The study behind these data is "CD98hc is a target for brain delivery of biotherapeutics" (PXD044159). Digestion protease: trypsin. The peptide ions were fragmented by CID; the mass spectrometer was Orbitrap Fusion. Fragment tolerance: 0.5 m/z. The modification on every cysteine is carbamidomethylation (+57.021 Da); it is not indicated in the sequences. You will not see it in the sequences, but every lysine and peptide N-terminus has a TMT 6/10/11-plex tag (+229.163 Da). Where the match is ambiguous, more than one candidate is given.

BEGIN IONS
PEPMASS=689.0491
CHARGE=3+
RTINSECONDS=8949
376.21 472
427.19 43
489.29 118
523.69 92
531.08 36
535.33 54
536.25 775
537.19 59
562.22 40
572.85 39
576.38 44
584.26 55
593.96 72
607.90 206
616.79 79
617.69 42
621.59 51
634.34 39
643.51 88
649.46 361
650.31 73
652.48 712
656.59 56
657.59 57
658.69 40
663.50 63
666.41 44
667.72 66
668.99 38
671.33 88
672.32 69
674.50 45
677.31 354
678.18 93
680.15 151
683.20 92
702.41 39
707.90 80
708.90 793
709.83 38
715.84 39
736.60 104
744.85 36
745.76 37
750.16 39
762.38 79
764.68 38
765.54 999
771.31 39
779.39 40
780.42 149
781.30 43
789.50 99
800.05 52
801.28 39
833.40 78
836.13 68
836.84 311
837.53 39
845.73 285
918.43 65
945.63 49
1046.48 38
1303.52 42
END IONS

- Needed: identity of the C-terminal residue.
  Lysine (K)

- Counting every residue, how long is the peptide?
  The peptide is 13 residues long.

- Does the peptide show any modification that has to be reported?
  No reportable modification.

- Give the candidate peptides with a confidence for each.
  ISVCQQTWALLCK
Match confidence: confident
Close rivals: nothing close

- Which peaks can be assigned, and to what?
  m/z 376.21: y1
m/z 523.69: b7^2
m/z 536.25: y2
m/z 537.19: y2 M+1
m/z 607.90: b8-H2O^2
m/z 643.51: b9-H2O^2
m/z 649.46: y3
m/z 650.31: y3 M+1
m/z 652.48: b9^2
m/z 671.33: b4-H2O
m/z 680.15: y9-H2O^2 or y9-NH3^2
m/z 683.20: parent-H2O^3
m/z 708.90: b10^2
m/z 762.38: y4
m/z 765.54: b11^2
m/z 789.50: a5
m/z 833.40: y5
m/z 845.73: b12^2
m/z 1046.48: b7
m/z 1303.52: b9